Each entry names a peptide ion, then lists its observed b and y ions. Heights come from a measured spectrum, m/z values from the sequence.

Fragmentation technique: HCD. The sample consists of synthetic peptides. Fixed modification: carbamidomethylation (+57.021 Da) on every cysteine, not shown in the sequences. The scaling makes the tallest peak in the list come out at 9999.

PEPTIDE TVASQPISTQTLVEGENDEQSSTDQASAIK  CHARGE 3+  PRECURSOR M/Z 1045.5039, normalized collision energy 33
(147.113 : 3508) = y1
(201.123 : 7690) = b2
(260.197 : 2658) = y2
(272.160 : 2489) = b3
(331.234 : 2788) = y3
(418.266 : 6000) = y4
(487.251 : 3527) = b5
(489.303 : 3711) = y5
(617.362 : 2517) = y6
(732.389 : 1919) = y7
(920.468 : 6786) = y9
(1007.500 : 9999) = y10
(1135.559 : 2663) = y11
(1264.602 : 2069) = y12
(1379.629 : 2330) = y13
(1493.671 : 2156) = y14
(1679.735 : 2470) = y16
(1808.778 : 1887) = y17

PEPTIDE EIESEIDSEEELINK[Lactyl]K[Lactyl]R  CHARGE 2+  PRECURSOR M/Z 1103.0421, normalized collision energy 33
(175.119 : 3730) = y1
(243.134 : 2439) = b2
(372.177 : 2080) = b3
(375.235 : 2529) = y2
(459.209 : 1468) = b4
(575.351 : 1889) = y3
(588.251 : 1687) = b5
(689.394 : 9999) = y4
(802.478 : 4843) = y5
(816.362 : 1306) = b7
(915.562 : 3999) = y6
(1044.605 : 3725) = y7
(1173.647 : 5278) = y8
(1302.690 : 2427) = y9
(1389.722 : 5507) = y10
(1504.749 : 8954) = y11
(1617.833 : 4480) = y12
(1746.876 : 940) = y13
(1833.908 : 1136) = y14

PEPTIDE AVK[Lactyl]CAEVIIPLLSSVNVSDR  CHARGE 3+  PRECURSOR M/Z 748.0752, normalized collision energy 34
(171.113 : 167) = b2
(175.119 : 3344) = y1
(290.146 : 312) = y2
(371.229 : 937) = b3
(377.178 : 530) = y3
(476.246 : 501) = y4
(590.289 : 1577) = y5
(593.825 : 1106) = y11++
(689.358 : 1114) = y6
(776.390 : 2324) = y7
(830.408 : 478) = b7
(863.422 : 6991) = y8
(943.492 : 393) = b8
(976.506 : 4126) = y9
(1086.091 : 1448) = y19++
(1089.590 : 1446) = y10
(1186.643 : 9999) = y11
(1299.727 : 399) = y12

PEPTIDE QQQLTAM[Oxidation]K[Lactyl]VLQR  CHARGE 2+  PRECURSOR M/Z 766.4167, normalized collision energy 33
(175.119 : 3213) = y1
(257.124 : 4357) = b2
(303.178 : 2964) = y2
(385.183 : 2112) = b3
(416.262 : 5473) = y3
(431.744 : 332) = y6++
(467.263 : 175) = y7++
(498.267 : 306) = b4
(515.330 : 3347) = y4
(517.787 : 326) = y8++
(574.329 : 142) = y9++
(599.315 : 68) = b5
(638.358 : 61) = y10++
(670.352 : 71) = b6
(715.446 : 3535) = y5
(817.387 : 146) = b7
(862.482 : 3286) = y6
(933.519 : 5317) = y7
(1034.566 : 9999) = y8
(1147.650 : 4338) = y9
(1275.709 : 4079) = y10
(1403.767 : 143) = y11

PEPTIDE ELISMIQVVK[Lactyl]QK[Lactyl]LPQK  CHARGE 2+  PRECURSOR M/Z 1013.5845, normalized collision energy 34
(147.113 : 764) = y1
(243.134 : 3525) = b2
(275.171 : 718) = y2
(356.218 : 816) = b3
(372.224 : 9999) = y3
(443.250 : 831) = b4
(485.308 : 2812) = y4
(574.291 : 1095) = b5
(685.424 : 1283) = y5
(687.375 : 437) = b6
(813.483 : 1149) = y6
(914.502 : 807) = b8
(1013.599 : 6264) = y7
(1112.667 : 2856) = y8
(1211.736 : 1711) = y9
(1339.794 : 1794) = y10
(1452.878 : 737) = y11
(1583.919 : 231) = y12
(1670.951 : 520) = y13

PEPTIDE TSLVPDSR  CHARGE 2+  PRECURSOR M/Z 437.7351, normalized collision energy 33
(175.119 : 1423) = y1
(189.087 : 1753) = b2
(237.619 : 846) = y4++
(262.151 : 9999) = y2
(287.153 : 34) = y5++
(302.171 : 998) = b3
(377.178 : 382) = y3
(401.239 : 77) = b4
(474.231 : 6445) = y4
(573.299 : 2330) = y5
(686.383 : 2317) = y6
(773.415 : 556) = y7

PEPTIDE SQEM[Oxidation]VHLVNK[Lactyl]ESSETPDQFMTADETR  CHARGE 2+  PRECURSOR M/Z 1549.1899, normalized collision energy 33
(175.119 : 6645) = y1
(276.167 : 5971) = y2
(405.209 : 9296) = y3
(492.176 : 9247) = b4
(728.303 : 9013) = b6
(841.387 : 5878) = b7
(1098.488 : 9018) = y9
(1310.568 : 9999) = y11

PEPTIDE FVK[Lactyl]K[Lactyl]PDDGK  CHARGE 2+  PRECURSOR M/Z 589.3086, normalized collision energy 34
(147.113 : 1885) = y1
(204.134 : 1488) = y2
(247.144 : 878) = b2
(319.161 : 1335) = y3
(434.188 : 373) = y4
(447.260 : 1827) = b3
(466.240 : 1573) = y7++
(515.774 : 246) = y8++
(531.241 : 9999) = y5
(731.357 : 3557) = y6
(931.473 : 3437) = y7
(1030.542 : 463) = y8

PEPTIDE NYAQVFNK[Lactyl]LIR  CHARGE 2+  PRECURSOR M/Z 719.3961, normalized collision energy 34
(175.119 : 9999) = y1
(278.114 : 8525) = b2
(288.203 : 2685) = y2
(349.151 : 5829) = b3
(401.287 : 1477) = y3
(477.209 : 779) = b4
(601.403 : 1079) = y4
(715.446 : 3003) = y5
(862.515 : 9936) = y6
(961.583 : 9979) = y7
(1089.641 : 8900) = y8
(1160.679 : 9853) = y9

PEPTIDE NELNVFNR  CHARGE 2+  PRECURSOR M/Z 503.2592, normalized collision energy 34
(175.119 : 9999) = y1
(244.093 : 1742) = b2
(289.162 : 450) = y2
(357.177 : 471) = b3
(436.230 : 1745) = y3
(535.299 : 1235) = y4
(649.342 : 3515) = y5
(762.426 : 3647) = y6
(891.468 : 314) = y7

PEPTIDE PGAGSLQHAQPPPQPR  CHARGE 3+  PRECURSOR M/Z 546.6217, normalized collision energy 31
(175.119 : 3000) = y1
(226.119 : 1297) = b3
(272.172 : 878) = y2
(283.140 : 230) = b4
(297.672 : 1008) = y5++
(346.198 : 2289) = y6++
(370.172 : 610) = b5
(374.690 : 1695) = b8++
(410.209 : 1561) = b9++
(474.238 : 2071) = b10++
(497.283 : 1394) = y4
(522.765 : 154) = b11++
(594.336 : 3506) = y5
(611.315 : 811) = b7
(691.389 : 9999) = y6
(706.873 : 814) = y13++
(732.373 : 356) = b15++
(742.392 : 365) = y14++
(748.374 : 419) = b8
(770.903 : 1737) = y15++
(819.411 : 906) = b9
(819.447 : 1438) = y7
(890.484 : 894) = y8
(947.469 : 231) = b10
(1027.543 : 461) = y9
(1141.575 : 139) = b12
(1155.602 : 144) = y10

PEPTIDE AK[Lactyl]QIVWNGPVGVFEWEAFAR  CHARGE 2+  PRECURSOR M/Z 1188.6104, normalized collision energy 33
(175.119 : 1443) = y1
(246.156 : 745) = y2
(272.160 : 8515) = b2
(393.224 : 777) = y3
(400.219 : 9999) = b3
(464.262 : 2568) = y4
(513.303 : 3784) = b4
(593.304 : 1159) = y5
(612.372 : 1279) = b5
(779.383 : 2251) = y6
(798.451 : 690) = b6
(908.426 : 921) = y7
(912.494 : 280) = b7
(969.515 : 207) = b8
(1055.495 : 2418) = y8
(1154.563 : 876) = y9
(1211.584 : 2827) = y10
(1310.653 : 271) = y11
(1407.706 : 3283) = y12
(1464.727 : 6279) = y13
(1578.770 : 4462) = y14
(1764.849 : 5180) = y15
(1863.918 : 1415) = y16
(1977.002 : 446) = y17